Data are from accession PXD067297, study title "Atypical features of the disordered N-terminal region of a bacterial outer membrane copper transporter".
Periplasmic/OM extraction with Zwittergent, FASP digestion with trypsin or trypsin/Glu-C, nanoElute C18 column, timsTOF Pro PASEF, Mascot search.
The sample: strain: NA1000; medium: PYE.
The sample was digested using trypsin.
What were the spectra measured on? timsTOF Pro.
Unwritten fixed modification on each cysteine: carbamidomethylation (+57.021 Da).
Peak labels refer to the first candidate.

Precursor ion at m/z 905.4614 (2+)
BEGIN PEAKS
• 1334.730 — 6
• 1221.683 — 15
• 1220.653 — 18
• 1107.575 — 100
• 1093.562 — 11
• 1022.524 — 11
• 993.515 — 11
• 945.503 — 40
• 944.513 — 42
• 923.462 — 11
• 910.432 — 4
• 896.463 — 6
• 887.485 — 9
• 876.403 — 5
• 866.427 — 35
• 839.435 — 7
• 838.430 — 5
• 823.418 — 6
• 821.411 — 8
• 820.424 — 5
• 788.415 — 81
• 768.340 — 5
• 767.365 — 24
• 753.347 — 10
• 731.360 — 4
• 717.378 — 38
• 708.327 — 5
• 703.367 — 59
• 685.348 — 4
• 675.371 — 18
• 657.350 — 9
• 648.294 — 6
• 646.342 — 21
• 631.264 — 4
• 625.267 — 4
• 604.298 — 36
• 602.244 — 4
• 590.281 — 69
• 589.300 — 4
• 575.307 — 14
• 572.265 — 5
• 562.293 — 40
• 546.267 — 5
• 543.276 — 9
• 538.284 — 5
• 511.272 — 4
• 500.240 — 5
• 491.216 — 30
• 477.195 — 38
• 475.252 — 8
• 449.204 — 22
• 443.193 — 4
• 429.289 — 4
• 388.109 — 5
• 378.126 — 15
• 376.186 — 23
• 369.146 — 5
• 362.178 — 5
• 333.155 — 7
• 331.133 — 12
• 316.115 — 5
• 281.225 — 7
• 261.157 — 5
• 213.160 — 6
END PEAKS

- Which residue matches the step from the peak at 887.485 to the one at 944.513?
  A difference of 57.028 is observed; it matches glycine (G), residue mass 57.021.

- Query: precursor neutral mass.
  With 1.00728 as the proton mass, (m/z − 1.00728) × 2 = 1808.908 Da.

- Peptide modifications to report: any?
  No, there is none to report.

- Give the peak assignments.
  575.31: y(5), 646.34: y(6), 717.38: y(7), 788.42: y(8), 887.49: y(9), 944.51: y(10), 1107.58: y(11), 1220.65: y(12), 477.20: b(4), 590.28: b(5), 703.37: b(6), 866.43: b(7), 923.46: b(8), 1022.52: b(9), 1093.56: b(10), 572.27: b(5)-H2O, 685.35: b(6)-H2O, 449.20: a(4), 675.37: a(6), 838.43: a(7), 896.46: precursor-H2O++, 316.12: internal-ADE, 376.19: internal-DFI, 491.22: internal-DDFI

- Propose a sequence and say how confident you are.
  VDDFILYGVAAADEAIK
How sure: 99%